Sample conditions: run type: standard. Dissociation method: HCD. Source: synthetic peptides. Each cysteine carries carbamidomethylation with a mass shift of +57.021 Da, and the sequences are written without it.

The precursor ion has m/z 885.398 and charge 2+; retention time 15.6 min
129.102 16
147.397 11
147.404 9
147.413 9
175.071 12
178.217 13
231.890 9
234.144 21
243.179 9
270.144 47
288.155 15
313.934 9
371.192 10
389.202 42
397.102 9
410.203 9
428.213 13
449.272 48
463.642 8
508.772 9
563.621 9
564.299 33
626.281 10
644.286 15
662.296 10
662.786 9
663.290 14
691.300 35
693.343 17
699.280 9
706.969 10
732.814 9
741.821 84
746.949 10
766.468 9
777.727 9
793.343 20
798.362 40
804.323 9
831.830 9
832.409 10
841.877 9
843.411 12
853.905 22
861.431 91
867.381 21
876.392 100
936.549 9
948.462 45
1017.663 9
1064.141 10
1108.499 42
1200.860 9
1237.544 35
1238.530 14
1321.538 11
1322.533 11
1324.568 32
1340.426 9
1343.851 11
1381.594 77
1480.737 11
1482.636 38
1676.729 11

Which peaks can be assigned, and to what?
234.144  y2
449.272  y4
564.299  y5
693.343  y6
861.431  y8
948.462  y9
1108.499  y10
1237.544  y11
1324.568  y12
662.786  y12^2
1381.594  y13
691.300  y13^2
1482.636  y14
741.821  y14^2
798.362  y15^2
841.877  y16^2
175.071  b2
288.155  b3
389.202  b4
662.296  b7
1321.538  b13
129.102  y1-18
843.411  y8-18
732.814  y14-18^2
270.144  b3-18
371.192  b4-18
428.213  b5-18
644.286  b7-18
804.323  b8-18
876.392  precursor-18^2
663.290  y12^2 iso1
1322.533  b13 iso1

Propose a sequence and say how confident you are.
SSITGSECSPAEDSKSK
ID confidence: secure
Other possibilities: n/a

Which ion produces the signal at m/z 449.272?
m/z 449.272: y4, the last 4 residues (SKSK), charge 1+.

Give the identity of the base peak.
m/z 876.392 is precursor-18^2: the whole peptide after loss of water.

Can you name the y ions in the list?
y2, y4, y5, y6, y8, y9, y10, y11, y12, y13, y14, y15 and y16.